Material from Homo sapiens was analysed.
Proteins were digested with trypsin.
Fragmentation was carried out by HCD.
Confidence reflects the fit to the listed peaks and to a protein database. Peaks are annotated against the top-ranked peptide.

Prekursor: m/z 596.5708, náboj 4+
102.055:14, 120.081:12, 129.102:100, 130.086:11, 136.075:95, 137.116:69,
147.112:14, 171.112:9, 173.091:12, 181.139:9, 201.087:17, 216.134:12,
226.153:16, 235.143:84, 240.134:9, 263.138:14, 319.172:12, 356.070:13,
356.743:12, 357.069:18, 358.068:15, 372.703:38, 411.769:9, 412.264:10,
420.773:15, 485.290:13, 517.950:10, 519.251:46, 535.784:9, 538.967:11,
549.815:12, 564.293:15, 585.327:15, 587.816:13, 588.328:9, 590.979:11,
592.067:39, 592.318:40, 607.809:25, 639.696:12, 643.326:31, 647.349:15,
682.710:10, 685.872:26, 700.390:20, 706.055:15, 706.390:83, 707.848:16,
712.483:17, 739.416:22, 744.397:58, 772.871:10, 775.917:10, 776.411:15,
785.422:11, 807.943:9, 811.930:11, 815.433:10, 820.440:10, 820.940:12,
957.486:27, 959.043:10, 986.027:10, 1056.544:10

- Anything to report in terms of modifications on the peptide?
  Modifications to report: none.

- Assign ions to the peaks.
  102.055 (E immonium), 319.172 (y3), 356.743 (b6 2+), 372.703 (y7 2+), 411.769 (b7-H2O 2+), 412.264 (b7-NH3 2+), 420.773 (b7 2+), 485.290 (b8 2+), 519.251 (y5), 535.784 (y11 2+), 549.815 (b9 2+), 564.293 (y12 2+), 592.067 (prec-H2O 4+), 592.318 (prec-NH3 4+), 607.809 (y13 2+), 643.326 (y14 2+), 647.349 (y6), 685.872 (b13 2+), 707.848 (y15 2+), 712.483 (b6), 744.397 (y7), 775.917 (b15-H2O 2+), 776.411 (b15-NH3 2+), 811.930 (b16-NH3 2+), 815.433 (y8), 820.440 (b16 2+), 820.940 (b16 2+ iso1)

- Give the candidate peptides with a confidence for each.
  LRKVSKQEEASGGPTAPKAESGR (secure)

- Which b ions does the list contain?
  b6, b7, b8, b9, b13 and b16.

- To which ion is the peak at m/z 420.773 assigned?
  m/z 420.773 is assigned as b7 2+, that is, the first 7 residues (LRKVSKQ), charge 2+.